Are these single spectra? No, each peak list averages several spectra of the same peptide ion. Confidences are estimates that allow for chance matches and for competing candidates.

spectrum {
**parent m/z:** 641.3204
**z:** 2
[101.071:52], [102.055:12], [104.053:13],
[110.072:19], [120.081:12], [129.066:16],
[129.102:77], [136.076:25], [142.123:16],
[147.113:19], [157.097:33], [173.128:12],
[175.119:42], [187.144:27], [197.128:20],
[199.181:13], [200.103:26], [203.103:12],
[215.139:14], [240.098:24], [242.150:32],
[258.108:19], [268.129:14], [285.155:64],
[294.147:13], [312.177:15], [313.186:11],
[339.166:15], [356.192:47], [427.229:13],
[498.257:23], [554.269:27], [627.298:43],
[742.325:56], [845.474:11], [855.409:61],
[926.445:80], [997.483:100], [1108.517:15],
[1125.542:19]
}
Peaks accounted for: 175.12 = y1 | 312.18 = y2 | 498.26 = y3 | 627.30 = y4 | 742.33 = y5 | 855.41 = y6 | 926.45 = y7 | 997.48 = y8 | 1125.54 = y9 | 157.10 = b1 | 285.16 = b2 | 356.19 = b3 | 427.23 = b4 | 554.27 = b9 2+ | 1108.52 = y9-NH3 | 268.13 = b2-NH3 | 339.17 = b3-NH3 | 129.10 = a1 | 200.10 = internal QA | 101.07 = imm(Q) | 102.06 = imm(E) | 110.07 = imm(H)
Proposed sequence: (+43.01)-IQAALDEWHR (very strong, 99%)
Chemical formula: C56H84N18O17 | Monoisotopic mass: 1280.6262 Da | Matched intensity: 74% | Species: Escherichia coli

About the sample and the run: Material from Escherichia coli was analysed. MS/MS fragmentation: HCD.